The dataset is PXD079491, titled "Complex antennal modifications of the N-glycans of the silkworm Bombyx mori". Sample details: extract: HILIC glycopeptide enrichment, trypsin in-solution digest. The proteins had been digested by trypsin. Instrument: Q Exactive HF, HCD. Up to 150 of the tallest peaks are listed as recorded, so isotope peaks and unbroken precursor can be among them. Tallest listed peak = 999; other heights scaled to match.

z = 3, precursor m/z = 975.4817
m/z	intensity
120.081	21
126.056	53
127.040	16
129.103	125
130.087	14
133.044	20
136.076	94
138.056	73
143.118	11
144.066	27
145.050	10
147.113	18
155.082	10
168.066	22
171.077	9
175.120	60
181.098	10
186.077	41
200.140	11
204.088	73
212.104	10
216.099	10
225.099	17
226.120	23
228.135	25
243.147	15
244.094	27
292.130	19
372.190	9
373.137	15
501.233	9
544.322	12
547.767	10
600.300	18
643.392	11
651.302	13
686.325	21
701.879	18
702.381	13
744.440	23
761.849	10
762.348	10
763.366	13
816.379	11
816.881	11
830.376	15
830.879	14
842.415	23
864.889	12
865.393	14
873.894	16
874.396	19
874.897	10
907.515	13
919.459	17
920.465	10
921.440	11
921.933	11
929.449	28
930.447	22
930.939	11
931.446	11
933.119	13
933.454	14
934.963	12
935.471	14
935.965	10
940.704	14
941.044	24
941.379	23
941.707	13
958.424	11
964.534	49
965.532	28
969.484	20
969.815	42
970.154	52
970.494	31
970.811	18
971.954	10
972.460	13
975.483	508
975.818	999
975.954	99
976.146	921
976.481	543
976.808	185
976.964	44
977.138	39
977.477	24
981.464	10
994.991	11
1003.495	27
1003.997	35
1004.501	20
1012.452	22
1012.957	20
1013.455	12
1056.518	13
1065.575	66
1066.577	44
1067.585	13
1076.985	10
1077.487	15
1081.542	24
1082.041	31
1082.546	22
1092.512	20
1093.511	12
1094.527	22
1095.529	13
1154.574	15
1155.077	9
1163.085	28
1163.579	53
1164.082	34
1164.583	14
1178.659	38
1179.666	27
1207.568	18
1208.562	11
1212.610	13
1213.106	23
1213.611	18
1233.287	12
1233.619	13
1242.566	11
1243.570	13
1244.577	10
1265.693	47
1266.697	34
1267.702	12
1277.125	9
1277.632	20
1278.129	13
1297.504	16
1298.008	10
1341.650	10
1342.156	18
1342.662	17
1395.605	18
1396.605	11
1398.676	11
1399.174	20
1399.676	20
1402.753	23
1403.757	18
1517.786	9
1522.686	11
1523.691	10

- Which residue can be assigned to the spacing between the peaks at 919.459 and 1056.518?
  Peak-to-peak difference 137.059; matches histidine (H), residue mass 137.059.

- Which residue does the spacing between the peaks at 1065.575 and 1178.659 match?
  For a gap of 113.084, the match is leucine or isoleucine (L/I), with residue mass 113.084.

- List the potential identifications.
  KNEEVYGVHSTYDHSLTGYTVQLQR (prob. 0.99)

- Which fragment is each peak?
    136.076 Imm-Y
  175.120 y1
  200.140 int VQ-CO
  216.099 int NE-CO
  225.099 int HS
  226.120 b2-NH3
  228.135 int VQ
  243.147 b2
  244.094 int NE
  372.190 b3
  373.137 int NEE
  501.233 b4
  544.322 y4
  600.300 b5
  643.392 y5
  701.879 y12^2+
  702.381 y12^2+ 13C
  744.440 y6
  761.849 b13^2+
  762.348 b13^2+ 13C
  763.366 b6
  830.376 b14^2+
  830.879 b14^2+ 13C
  864.889 b15-H2O^2+
  865.393 b15-H2O^2+ 13C
  873.894 b15^2+
  874.396 b15^2+ 13C
  874.897 b15^2+ 13C2
  919.459 b8
  920.465 b8 13C
  921.440 b16-H2O^2+
  921.933 b16-H2O^2+ 13C
  934.963 y16^2+
  935.471 y16^2+ 13C
  935.965 y16^2+ 13C2
  964.534 y8
  965.532 y8 13C
  969.484 precursor-H2O^3+
  969.815 precursor-NH3^3+
  970.154 precursor-NH3^3+ 13C
  970.494 precursor-NH3^3+ 13C2
  971.954 b17-H2O^2+
  972.460 b17-H2O^2+ 13C
  975.483 precursor^3+
  975.818 precursor^3+ 13C
  976.146 precursor^3+ 13C2
  976.481 precursor^3+ 13C3
  994.991 y17-NH3^2+
  1003.495 y17^2+
  1003.997 y17^2+ 13C
  1004.501 y17^2+ 13C2
  1056.518 b9
  1065.575 y9
  1066.577 y9 13C
  1067.585 y9 13C2
  1081.542 y19^2+
  1082.041 y19^2+ 13C
  1082.546 y19^2+ 13C2
  1178.659 y10
  1179.666 y10 13C
  1212.610 y21^2+
  1213.106 y21^2+ 13C
  1213.611 y21^2+ 13C2
  1265.693 y11
  1266.697 y11 13C
  1267.702 y11 13C2
  1277.125 y22^2+
  1277.632 y22^2+ 13C
  1278.129 y22^2+ 13C2
  1341.650 y23^2+
  1342.156 y23^2+ 13C
  1342.662 y23^2+ 13C2
  1398.676 y24^2+
  1399.174 y24^2+ 13C
  1399.676 y24^2+ 13C2
  1402.753 y12
  1403.757 y12 13C
  1517.786 y13
  1522.686 b13
  1523.691 b13 13C
Another precursor seems to contribute: ATGAVSHQVNEIC[+57.0215]YGMDYSGVTESGHR [z=3] - y6 686.325, y8 842.415, y9 929.449, y10 1092.512, b11 1094.527, y13 1395.605